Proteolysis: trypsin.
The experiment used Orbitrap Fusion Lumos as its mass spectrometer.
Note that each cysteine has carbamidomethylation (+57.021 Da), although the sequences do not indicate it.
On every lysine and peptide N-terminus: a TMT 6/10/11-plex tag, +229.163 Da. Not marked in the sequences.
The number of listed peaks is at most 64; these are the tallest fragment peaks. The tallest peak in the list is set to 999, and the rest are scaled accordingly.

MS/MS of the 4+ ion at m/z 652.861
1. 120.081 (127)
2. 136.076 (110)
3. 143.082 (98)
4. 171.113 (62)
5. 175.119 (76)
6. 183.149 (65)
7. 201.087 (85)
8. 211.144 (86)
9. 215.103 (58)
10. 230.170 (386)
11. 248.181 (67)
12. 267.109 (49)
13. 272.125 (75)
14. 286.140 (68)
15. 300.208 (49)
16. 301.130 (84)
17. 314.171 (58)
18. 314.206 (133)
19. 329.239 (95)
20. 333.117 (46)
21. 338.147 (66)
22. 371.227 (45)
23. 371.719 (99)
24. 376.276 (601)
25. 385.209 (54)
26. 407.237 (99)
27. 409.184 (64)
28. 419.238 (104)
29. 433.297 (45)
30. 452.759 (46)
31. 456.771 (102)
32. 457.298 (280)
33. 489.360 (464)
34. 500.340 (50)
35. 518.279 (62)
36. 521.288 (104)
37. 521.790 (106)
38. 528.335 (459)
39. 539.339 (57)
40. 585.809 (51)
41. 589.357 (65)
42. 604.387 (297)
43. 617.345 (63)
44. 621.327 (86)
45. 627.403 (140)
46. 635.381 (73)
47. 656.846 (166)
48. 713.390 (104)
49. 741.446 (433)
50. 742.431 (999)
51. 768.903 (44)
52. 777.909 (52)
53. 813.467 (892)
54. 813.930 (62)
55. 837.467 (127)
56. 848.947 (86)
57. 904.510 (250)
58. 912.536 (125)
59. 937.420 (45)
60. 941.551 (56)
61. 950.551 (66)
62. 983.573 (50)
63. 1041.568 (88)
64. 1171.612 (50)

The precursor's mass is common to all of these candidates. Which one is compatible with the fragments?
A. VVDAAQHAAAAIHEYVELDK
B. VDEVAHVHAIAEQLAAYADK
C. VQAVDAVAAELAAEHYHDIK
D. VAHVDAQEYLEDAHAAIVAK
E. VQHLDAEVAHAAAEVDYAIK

VQAVDAVAAELAAEHYHDIK, choice C. Count the b and y ions that match: 4 for A, 2 for B, 23 for C, 2 for D and 4 for E.

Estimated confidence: 99%
What each peak is:
mz,ion
742.431,b5
813.467,b6
376.276,y1
489.360,y2
528.335,b3
741.446,y4
230.170,intact tag
604.387,y3
457.298,b2
904.510,y5
656.846,y9(2+)
627.403,b4
912.536,b7
136.076,imm Y
521.790,y6(2+)+i
521.288,y6(2+)
713.390,y10(2+)
143.082,int AA
329.239,b1
1041.568,y6
848.947,y13(2+)
621.327,y8(2+)
201.087,int AE
301.130,int HY
272.125,int AAE
286.140,int AVD
338.147,int AEH
409.184,int AAEH
171.113,int AV
314.171,int AEL
215.103,int VD
385.209,int VDAV
777.909,y11(2+)
585.809,y7(2+)
500.340,a3
983.573,b8
267.109,int EH
452.759,y5(2+)
371.227,y4(2+)
768.903,y11-H2O(2+)